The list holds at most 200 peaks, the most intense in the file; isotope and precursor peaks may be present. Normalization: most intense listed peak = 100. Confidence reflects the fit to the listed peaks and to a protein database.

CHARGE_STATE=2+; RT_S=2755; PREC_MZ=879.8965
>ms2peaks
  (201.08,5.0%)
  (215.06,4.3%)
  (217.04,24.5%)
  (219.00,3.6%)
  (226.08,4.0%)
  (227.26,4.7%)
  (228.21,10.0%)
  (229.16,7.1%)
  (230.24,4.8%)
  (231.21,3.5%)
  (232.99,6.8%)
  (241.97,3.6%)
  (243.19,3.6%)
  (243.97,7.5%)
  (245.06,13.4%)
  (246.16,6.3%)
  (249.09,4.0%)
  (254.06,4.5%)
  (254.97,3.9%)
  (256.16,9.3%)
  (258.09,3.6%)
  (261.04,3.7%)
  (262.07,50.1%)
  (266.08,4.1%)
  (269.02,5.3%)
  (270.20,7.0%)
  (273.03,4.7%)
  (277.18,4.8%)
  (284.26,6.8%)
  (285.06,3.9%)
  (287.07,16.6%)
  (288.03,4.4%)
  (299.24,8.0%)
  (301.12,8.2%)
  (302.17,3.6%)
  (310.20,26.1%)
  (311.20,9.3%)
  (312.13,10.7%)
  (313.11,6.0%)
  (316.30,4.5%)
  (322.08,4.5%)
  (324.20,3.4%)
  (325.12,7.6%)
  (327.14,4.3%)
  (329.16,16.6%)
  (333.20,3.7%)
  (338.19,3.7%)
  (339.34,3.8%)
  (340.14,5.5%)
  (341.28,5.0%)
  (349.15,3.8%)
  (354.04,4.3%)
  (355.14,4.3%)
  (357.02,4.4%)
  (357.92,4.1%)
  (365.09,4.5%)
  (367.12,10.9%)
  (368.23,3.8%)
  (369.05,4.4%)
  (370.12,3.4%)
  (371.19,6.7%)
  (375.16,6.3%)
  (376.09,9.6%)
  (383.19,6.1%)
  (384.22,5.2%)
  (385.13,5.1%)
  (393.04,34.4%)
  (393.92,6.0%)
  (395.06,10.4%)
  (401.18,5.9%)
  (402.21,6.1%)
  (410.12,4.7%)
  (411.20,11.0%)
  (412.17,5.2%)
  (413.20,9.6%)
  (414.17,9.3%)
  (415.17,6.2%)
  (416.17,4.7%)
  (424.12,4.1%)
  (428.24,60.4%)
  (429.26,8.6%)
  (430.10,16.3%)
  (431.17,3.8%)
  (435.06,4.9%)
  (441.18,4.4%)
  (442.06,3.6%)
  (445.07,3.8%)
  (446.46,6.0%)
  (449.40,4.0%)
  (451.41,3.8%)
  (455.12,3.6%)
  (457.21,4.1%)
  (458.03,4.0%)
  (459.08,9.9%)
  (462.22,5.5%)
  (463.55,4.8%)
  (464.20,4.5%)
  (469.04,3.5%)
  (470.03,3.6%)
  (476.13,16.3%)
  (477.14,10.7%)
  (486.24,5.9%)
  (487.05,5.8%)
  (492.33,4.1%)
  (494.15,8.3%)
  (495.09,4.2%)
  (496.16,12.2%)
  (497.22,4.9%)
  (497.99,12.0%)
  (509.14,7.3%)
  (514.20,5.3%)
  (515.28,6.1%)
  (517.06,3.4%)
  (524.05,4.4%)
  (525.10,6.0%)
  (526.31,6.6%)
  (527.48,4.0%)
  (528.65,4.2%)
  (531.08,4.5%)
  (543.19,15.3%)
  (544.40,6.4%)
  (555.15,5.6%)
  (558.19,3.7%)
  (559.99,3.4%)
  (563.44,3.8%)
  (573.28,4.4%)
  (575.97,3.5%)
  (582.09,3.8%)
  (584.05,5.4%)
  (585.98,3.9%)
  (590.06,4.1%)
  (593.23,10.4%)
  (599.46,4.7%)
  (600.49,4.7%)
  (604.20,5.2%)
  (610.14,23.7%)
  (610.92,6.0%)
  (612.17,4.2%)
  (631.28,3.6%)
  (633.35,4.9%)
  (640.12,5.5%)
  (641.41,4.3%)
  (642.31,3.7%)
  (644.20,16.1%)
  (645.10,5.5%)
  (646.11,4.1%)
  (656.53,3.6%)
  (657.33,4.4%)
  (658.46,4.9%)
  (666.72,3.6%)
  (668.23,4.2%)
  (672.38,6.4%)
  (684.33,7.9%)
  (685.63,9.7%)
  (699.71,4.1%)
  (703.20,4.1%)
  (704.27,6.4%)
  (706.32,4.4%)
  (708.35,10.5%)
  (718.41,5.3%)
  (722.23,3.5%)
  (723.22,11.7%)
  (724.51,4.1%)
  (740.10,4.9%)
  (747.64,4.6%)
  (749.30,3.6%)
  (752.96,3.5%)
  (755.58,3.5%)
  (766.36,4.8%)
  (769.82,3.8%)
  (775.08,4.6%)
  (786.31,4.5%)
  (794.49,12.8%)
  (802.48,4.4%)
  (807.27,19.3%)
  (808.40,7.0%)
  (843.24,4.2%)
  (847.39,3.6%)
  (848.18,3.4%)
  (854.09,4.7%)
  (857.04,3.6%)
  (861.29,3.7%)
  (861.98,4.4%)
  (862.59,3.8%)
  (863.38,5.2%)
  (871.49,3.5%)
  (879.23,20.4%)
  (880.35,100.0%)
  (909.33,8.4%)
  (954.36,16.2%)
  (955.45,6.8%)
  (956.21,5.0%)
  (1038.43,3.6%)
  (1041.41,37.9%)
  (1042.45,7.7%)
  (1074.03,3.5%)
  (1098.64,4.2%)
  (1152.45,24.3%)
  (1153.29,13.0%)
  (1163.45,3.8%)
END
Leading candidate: M[Oxidation]NMTINEDALNWYK
Match probability: 0.95
Other possibilities: none close
Chemical formula: C76H115N19O25S2; Precursor error: +1.8 ppm; Share of listed intensity explained: 21%; Cleavages seen: 11 of 13; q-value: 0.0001; Taxon: Bacillus subtilis; Order not shown by the fragments: M1-N2, Y13-K14
Fragment ions: 243.97 is b2-H2O; 245.06 is b2-NH3; 262.07 is b2; 310.20 is y2; 365.09 is a3; 375.16 is b3-H2O; 376.09 is b3-NH3; 393.04 is b3; 393.92 is b3 M+1; 476.13 is b4-H2O; 494.15 is b4; 496.16 is y3; 497.22 is y3 M+1; 593.23 is y4-NH3; 610.14 is y4; 703.20 is b6-H2O; 704.27 is b6-NH3; 723.22 is y5; 794.49 is y6; 909.33 is y7; 1038.43 is y8; 1152.45 is y9; 1153.29 is y9 M+1

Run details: The sample was prepared from Bacillus subtilis subsp. subtilis NCIB 3610 = ATCC 6051 = DSM 10. Experimental condition: strain: NCIB 3610; material: pellicle biofilm cells; time: 32 h. Digestion of the proteins employed trypsin. Precursor fragmentation: HCD. The fragment scans are low resolution (about ±0.5 m/z).